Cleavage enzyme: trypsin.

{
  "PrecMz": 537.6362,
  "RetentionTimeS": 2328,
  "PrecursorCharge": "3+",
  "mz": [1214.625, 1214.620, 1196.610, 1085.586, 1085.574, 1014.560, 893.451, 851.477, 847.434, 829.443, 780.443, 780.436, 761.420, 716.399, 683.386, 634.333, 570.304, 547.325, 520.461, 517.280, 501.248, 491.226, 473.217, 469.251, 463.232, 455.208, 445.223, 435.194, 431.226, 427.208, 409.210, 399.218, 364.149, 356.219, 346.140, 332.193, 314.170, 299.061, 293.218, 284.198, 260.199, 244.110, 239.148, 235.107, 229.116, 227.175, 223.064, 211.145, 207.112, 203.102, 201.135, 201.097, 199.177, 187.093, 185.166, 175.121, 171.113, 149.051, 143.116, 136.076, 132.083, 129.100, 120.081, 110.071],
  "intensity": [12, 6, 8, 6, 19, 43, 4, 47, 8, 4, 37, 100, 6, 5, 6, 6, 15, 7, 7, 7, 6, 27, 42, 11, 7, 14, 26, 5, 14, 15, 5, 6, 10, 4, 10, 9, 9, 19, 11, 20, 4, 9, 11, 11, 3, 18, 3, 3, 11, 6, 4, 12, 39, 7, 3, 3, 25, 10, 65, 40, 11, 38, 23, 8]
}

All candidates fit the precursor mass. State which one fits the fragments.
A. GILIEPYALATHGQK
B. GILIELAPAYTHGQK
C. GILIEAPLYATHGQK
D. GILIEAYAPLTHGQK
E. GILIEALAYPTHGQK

D, GILIEAYAPLTHGQK. Matched fragment ions of the b and y series: 7 for A, 7 for B, 7 for C, 10 for D and 7 for E.

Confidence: firm
Peak labels: [(780.44, "y7"), (143.12, "a2"), (851.48, "y8"), (136.08, "immonium Y"), (171.11, "b2"), (284.20, "b3"), (1085.57, "y10"), (570.30, "y5"), (469.25, "y4"), (364.15, "internal EAY"), (346.14, "internal EAY-H2O"), (332.19, "y3"), (314.17, "internal IEA"), (1196.61, "y11-H2O"), (110.07, "immonium H"), (683.39, "y6"), (1214.62, "y11"), (634.33, "internal PLTHGQ"), (356.22, "internal LIE")]